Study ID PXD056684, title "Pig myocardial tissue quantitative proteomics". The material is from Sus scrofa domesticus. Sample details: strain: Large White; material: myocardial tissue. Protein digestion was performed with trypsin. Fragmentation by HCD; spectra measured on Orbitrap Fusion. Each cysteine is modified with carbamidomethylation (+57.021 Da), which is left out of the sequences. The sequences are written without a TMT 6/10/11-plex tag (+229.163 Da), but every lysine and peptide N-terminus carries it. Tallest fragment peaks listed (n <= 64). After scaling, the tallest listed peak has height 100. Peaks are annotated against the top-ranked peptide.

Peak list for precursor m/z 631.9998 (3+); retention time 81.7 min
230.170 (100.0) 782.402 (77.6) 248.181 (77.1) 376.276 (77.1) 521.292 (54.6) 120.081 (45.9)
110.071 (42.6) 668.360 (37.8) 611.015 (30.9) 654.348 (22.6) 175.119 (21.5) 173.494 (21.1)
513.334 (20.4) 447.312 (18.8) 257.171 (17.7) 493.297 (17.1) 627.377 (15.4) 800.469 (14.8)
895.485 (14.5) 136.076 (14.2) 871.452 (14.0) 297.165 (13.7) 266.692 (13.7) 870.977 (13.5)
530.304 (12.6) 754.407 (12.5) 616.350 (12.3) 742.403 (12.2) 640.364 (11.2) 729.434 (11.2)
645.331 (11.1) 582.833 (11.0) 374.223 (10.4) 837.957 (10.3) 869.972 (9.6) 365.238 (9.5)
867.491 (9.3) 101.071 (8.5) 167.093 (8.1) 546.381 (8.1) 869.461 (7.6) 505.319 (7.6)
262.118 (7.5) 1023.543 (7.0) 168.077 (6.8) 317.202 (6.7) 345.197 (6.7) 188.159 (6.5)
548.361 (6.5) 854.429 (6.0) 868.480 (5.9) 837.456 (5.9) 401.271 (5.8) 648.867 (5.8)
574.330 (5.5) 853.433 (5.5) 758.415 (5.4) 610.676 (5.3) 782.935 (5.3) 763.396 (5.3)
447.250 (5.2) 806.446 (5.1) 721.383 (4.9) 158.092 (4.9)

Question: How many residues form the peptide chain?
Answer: The peptide has 12 residues.

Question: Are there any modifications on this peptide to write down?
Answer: No.

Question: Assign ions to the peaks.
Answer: 230.170 -> intact tag, 782.402 -> b5, 376.276 -> y1, 521.292 -> b3, 120.081 -> imm. F, 110.071 -> imm. H, 668.360 -> b4, 513.334 -> y2, 257.171 -> y2(2+), 493.297 -> a3, 627.377 -> y3, 895.485 -> b6, 871.452 -> y5, 754.407 -> a5, 742.403 -> y4, 640.364 -> a4, 374.223 -> b2, 867.491 -> a6, 101.071 -> imm. Q, 262.118 -> internal FN, 1023.543 -> b7, 317.202 -> b1, 854.429 -> y5-H2O+i, 853.433 -> y5-H2O

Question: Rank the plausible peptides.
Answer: SGFFNLQEDNHK 99%

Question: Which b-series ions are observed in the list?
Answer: b1, b2, b3, b4, b5, b6 and b7.

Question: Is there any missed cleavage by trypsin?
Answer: Count: 0.

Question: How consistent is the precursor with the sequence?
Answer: Theoretical m/z = 632.0002, thus error = -0.6 ppm.

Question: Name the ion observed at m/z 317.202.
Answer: The ion observed at m/z 317.202 is b1. It represents the first residue (S), charge 1+.